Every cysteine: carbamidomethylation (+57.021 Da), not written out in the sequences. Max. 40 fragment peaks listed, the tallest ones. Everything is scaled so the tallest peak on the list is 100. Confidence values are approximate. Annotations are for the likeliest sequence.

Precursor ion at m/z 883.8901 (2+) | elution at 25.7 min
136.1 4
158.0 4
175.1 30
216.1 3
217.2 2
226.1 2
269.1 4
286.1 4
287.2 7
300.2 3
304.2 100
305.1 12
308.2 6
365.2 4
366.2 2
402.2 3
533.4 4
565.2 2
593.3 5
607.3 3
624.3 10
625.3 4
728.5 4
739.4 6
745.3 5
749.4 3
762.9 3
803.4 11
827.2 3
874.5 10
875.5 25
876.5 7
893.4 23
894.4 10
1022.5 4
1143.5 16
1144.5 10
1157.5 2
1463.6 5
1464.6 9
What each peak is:
y1 +R 175.1
y2 +E 304.2
y5 +YYD 745.3
y6 +E 874.5
y9 +PGD 1143.5
y13^2 762.9
b4 300.2
b7 +PAR 624.3
b10 +PGD 893.4
b11 +E 1022.5
b12^2 +Y 593.3
b14 +YD 1463.6
y1-NH3 158.0
y2-H2O 286.1
y2-NH3 287.2
y3-NH3 402.2
y4-NH3 565.2
b3-NH3 226.1
b7-NH3 607.3
a12 1157.5
immonium Y 136.1
b7 iso1 625.3
b10 iso1 894.4
y9 iso1 1144.5
Hits:
#1 GGQGPARPGDEYYDER (confident)
Formula: C74H107N23O28; Bond coverage: 8 of 15; Precursor neutral mass: 1765.766 Da

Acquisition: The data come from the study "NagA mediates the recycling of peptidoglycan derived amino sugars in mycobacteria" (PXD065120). Sample organism: Mycolicibacterium smegmatis. Conditions of this sample: material: whole cells; medium: Middlebrook 7H9; time: mid-exponential phase (OD600 0.8); genotype: nagA deletion mutant. The digestion used trypsin. Mass spectrometer used: Orbitrap Fusion. MS2 resolution: low (0.5 m/z tolerance).